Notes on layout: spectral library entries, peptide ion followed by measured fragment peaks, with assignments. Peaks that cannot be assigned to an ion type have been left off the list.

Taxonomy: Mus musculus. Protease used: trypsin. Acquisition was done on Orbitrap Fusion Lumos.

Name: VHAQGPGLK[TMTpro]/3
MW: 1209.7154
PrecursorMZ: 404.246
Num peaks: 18
110.071 27 H immonium
155.081 6 int(GP)
209.103 9 int(HA)
209.139 7 a_2
237.134 43 b_2
290.161 5 b_3-H2O
305.214 55 whole tag
308.171 25 b_3
394.183 5 int(HAQG)
436.229 5 b_4
451.319 100 y_1
465.256 6 a_5
476.224 5 b_5-NH3
493.251 23 b_5
564.403 6 y_2
619.330 6 a_7
621.424 10 y_3
647.325 7 b_7
Match probability: 99%

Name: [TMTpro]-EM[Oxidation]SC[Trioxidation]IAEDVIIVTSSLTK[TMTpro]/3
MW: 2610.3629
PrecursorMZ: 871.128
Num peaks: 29
185.165 5 int(VI-CO)
201.087 12 int(AE)
201.123 5 int(VT)
213.159 5 int(VI)
227.175 5 int(II)
245.076 9 int(ED)
305.214 9 whole tag
316.114 33 int(AED)
434.257 26 b_1
451.319 58 y_1
552.367 83 y_2
581.292 14 b_2
665.451 21 y_3
668.324 15 b_3
752.483 23 y_4
801.307 8 b_4-H2O
819.317 45 b_4
839.514 22 y_5
904.406 43 a_5
922.551 5 y_6-H2O
932.400 100 b_5
940.562 26 y_6
1003.438 77 b_6
1039.629 13 y_7
1132.480 30 b_7
1152.712 5 y_8
1247.507 46 b_8
1346.576 16 b_9
1459.660 5 b_10
Match probability: 90%

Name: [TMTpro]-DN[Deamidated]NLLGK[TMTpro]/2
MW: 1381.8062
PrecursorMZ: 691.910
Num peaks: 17
305.214 30 whole tag
343.161 5 int(N[Deamidated]NL)
420.241 53 b_1
451.319 34 y_1
508.341 64 y_2
535.268 100 b_2
621.316 6 a_3
621.424 30 y_3
649.310 39 b_3
734.400 17 a_4
734.508 15 y_4
762.394 28 b_4
847.483 9 a_5
848.551 51 y_5
875.477 22 b_5
932.499 9 b_6
963.577 20 y_6
Match probability: 99%

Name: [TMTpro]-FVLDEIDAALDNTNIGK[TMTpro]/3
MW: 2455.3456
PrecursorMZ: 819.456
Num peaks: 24
120.080 19 F immonium
187.071 5 int(DA)
216.097 11 int(NT)
229.118 11 int(LD)
243.133 5 int(EI)
245.076 11 int(DE)
258.108 7 int(DAA)
305.214 20 whole tag
358.160 7 int(LDE)
451.319 62 y_1
452.282 20 b_1
508.341 82 y_2
551.351 38 b_2
621.424 18 y_3
664.434 42 b_3
735.466 16 y_4
779.460 53 b_4
880.507 8 a_5
908.503 100 b_5
1021.587 25 b_6
1065.583 8 y_7
1136.612 29 b_7
1207.649 19 b_8
1278.685 11 b_9
Match probability: 99%